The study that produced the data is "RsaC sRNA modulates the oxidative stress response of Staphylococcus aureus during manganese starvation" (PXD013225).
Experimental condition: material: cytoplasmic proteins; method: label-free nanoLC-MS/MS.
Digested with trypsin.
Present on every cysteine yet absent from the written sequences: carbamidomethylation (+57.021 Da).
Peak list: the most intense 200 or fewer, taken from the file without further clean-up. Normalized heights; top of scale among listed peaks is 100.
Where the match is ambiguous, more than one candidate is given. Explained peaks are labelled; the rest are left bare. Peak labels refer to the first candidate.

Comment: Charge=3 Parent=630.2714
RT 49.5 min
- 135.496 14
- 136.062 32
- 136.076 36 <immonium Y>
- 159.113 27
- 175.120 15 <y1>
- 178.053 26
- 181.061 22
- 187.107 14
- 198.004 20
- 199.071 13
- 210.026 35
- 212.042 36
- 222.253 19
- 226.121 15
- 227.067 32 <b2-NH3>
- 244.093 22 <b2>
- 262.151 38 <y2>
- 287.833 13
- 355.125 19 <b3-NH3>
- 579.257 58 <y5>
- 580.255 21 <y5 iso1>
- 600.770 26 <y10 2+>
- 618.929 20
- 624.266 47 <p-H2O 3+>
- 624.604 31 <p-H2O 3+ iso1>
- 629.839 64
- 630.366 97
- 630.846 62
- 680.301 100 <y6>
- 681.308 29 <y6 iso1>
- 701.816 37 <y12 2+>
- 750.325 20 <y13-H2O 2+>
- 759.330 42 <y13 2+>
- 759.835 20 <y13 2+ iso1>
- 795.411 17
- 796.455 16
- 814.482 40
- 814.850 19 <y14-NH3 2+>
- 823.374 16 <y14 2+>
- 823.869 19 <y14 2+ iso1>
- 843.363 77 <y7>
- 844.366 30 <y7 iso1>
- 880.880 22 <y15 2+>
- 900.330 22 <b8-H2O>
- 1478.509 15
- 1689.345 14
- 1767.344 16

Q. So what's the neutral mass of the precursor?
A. 1887.792 Da, which is the difference m/z − 1.00728 multiplied by 3.

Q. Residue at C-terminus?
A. It is arginine (R).

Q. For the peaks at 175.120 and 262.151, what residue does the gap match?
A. With a residue mass of 87.032, serine (S) matches the gap of 87.031.

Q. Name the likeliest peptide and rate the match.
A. QDQDTTNDKYTGMESR (99%)